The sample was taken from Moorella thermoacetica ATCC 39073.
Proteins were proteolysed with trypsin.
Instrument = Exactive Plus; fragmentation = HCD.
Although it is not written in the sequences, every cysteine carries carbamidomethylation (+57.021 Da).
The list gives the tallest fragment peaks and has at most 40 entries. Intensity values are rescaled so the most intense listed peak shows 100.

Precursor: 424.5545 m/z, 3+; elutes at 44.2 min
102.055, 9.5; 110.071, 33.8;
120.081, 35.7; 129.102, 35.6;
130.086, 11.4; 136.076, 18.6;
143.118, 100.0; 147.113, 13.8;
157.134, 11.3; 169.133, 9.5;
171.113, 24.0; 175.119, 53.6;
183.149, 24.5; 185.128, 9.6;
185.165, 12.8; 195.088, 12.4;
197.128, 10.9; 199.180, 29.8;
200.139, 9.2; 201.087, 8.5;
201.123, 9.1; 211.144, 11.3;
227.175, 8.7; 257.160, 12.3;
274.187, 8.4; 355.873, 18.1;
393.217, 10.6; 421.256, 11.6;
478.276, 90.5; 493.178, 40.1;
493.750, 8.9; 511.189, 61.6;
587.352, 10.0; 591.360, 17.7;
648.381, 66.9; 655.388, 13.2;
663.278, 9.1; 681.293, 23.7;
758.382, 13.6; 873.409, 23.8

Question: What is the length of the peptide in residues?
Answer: Residue count: 13.

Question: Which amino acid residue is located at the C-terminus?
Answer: R (arginine).

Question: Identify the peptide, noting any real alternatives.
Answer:
* HGGN(+0.98)GSIGLGFVR [very likely, 90%]

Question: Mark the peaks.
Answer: 110.071 = imm(H) | 120.081 = imm(F) | 143.118 = int(IG-CO) | 171.113 = int(IG) | 175.119 = y1 | 195.088 = b2 | 201.123 = int(SI) | 257.160 = y2-NH3 | 274.187 = y2 | 421.256 = y3 | 478.276 = y4 | 493.178 = b6-H2O | 511.189 = b6 | 591.360 = y5 | 648.381 = y6 | 663.278 = b8-H2O | 681.293 = b8